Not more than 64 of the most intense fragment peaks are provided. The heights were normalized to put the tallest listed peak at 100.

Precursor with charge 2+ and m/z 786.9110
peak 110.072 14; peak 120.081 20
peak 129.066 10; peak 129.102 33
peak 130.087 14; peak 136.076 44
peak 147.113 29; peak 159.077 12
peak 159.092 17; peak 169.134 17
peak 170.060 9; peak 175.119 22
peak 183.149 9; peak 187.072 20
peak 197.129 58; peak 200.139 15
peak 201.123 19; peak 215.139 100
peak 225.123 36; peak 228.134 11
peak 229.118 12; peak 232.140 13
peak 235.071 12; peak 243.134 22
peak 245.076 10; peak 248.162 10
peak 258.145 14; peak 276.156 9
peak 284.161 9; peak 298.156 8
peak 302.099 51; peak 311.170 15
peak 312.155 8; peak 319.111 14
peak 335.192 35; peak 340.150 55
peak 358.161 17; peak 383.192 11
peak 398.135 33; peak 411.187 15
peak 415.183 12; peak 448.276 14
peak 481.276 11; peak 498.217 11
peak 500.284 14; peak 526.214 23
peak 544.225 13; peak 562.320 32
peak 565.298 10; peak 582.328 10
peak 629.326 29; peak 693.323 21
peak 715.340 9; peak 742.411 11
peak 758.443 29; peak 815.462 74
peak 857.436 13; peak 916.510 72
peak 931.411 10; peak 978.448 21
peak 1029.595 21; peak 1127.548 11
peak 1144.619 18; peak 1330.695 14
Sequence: EIDADLTGPVNISTK - confident
Formula: C67H113N17O26
Share of listed intensity explained: 66%
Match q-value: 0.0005
Observed mass: 1571.807 Da
Order not fixed by the main ion series: E1-I2, P9-V10
Ion assignments: 129.102 is y1-H2O; 130.087 is y1-NH3; 147.113 is y1; 159.077 is int TG; 169.134 is int PV-CO; 187.072 is int DA; 197.129 is int PV; 200.139 is int NI-CO; 201.123 is int IS; 215.139 is a2; 225.123 is b2-H2O; 228.134 is int NI; 229.118 is int ID; 243.134 is b2; 248.162 is y2; 302.099 is int DAD; 311.170 is int PVN; 335.192 is y3; 340.150 is b3-H2O; 358.161 is b3; 411.187 is b4-H2O; 415.183 is int IDAD; 448.276 is y4; 526.214 is b5-H2O; 544.225 is b5; 562.320 is y5; 758.443 is y7; 815.462 is y8; 916.510 is y9; 1029.595 is y10; 1144.619 is y11; 1330.695 is y13

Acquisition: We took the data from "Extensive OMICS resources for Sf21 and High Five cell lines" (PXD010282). Species listed for the study: Spodoptera frugiperda and Trichoplusia ni. Conditions of this sample: strain: Sf21; material: cells; extract: tryptic peptides, high pH reversed-phase prefractionated; method: MaxQuant Andromeda peak list, HCD FTMS. The proteins had been digested by trypsin. Multiply charged fragments may be listed at their singly charged m/z, since the data were charge-deconvoluted.